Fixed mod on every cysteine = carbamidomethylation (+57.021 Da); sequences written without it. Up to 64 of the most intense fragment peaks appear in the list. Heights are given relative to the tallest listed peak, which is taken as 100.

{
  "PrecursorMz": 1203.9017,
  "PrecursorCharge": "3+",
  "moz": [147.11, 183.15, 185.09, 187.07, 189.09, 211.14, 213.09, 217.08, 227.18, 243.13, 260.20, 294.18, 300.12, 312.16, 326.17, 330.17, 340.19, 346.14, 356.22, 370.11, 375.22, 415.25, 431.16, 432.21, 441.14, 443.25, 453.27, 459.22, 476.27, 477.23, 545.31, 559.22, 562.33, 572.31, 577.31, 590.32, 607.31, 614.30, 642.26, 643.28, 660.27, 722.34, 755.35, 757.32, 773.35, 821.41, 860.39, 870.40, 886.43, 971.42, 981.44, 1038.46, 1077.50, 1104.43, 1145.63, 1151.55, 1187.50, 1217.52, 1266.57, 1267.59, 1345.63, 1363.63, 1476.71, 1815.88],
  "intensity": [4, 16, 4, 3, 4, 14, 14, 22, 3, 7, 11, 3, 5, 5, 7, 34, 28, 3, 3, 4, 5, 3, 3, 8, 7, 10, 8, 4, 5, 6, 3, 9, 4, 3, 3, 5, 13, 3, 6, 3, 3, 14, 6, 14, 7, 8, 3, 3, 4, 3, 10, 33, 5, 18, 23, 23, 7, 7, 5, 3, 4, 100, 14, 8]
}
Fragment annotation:
147.11 → y1
260.20 → y2
375.22 → y3
476.27 → y4
607.31 → y5
722.34 → y6
821.41 → y7
981.44 → y8
1038.46 → y9
1151.55 → y10
1266.57 → y11
1363.63 → y12
1476.71 → y13
1815.88 → y16
217.08 → b2
330.17 → b3
443.25 → b4
590.32 → b5
312.16 → b3-18
572.31 → b5-18
1345.63 → b12-17
189.09 → a2
415.25 → a4
562.33 → a5
183.15 → int. PL-28
185.09 → int. PS
211.14 → int. PL
213.09 → int. PD
227.18 → int. LL
243.13 → int. EL
300.12 → int. PSD
326.17 → int. LPD
340.19 → int. EPL
356.22 → int. ELL
453.27 → int. PLEL
559.22 → int. PSDMQ
660.27 → int. PSDMQT
Matches:
#1 SELLFPSDMQTLSSEEPLELPDLGCVDMTDLK (0.99)
Modified residues: only the fixed ones; Mass error: +0.2 ppm; Matched intensity: 74%; Cleavages seen: 18 of 31; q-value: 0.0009; Protein: Condensin complex subunit 2 (Ncaph, A0A9J7JTW2); Position in protein: 266-297; Taxon: Cricetulus griseus; Observed mass: 3608.683 Da

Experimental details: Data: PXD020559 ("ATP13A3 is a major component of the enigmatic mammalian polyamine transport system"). The sample was prepared from Cricetulus griseus. Recorded for this sample: strain: CHO cells; material: cells; extract: membrane fraction. Proteins were cut into peptides with trypsin. The spectra were recorded on Q Exactive HF. The software merged each recognised isotope cluster into one peak at charge 1.